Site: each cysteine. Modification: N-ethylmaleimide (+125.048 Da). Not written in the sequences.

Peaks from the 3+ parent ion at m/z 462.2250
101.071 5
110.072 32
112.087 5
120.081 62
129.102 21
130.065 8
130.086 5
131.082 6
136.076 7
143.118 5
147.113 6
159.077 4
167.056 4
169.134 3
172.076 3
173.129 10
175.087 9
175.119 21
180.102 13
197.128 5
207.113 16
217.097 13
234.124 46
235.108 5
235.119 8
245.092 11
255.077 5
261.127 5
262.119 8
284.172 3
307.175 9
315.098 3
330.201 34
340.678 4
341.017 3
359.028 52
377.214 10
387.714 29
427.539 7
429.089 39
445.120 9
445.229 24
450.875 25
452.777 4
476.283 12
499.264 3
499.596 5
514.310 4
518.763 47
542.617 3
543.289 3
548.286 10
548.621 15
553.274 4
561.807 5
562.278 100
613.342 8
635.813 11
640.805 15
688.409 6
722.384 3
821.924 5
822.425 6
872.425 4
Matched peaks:
y(1) +R: 175.12
y(5)^2: 330.20
y(6)^2 +D: 387.71
y(7)^2 +D: 445.23
y(8)^2 +F: 518.76
y(9)^2 +S: 562.28
y(10)^2 +F: 635.81
b(2) +NF: 262.12
y(4)-17: 514.31
y(7)-17: 872.43
y(9)-18^2: 553.27
b(2)-17: 245.09
a(2): 234.12
int. FS-28: 207.11
int. FS-18: 217.10
int. FS: 235.11
immonium Q: 101.07
immonium R-17: 112.09
immonium F: 120.08
Likeliest peptide: NFSFDDQSIRR
P(correct): 99%
PTMs: none
Molecular formula: C59H89N19O20
Matched intensity: 51%
Precursor neutral mass: 1383.653 Da
Stretches of unproven order: Q7-R10

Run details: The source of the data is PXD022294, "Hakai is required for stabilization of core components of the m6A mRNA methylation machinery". This one is from Drosophila melanogaster. S2R+ cells depleted by dsRNA over 6 days, MG132 for 6 h before RIPA lysis; SILAC heavy/light lysates mixed 1:1, in-gel trypsin digestion, C18 StageTips; LC-MS/MS on Q Exactive Plus, MaxQuant quantification. Sample conditions: strain: S2R+; material: cells; genotype: control knockdown (lacZ dsRNA). Protease used: trypsin. Tandem mass spectra were obtained on Q Exactive Plus by means of HCD fragmentation.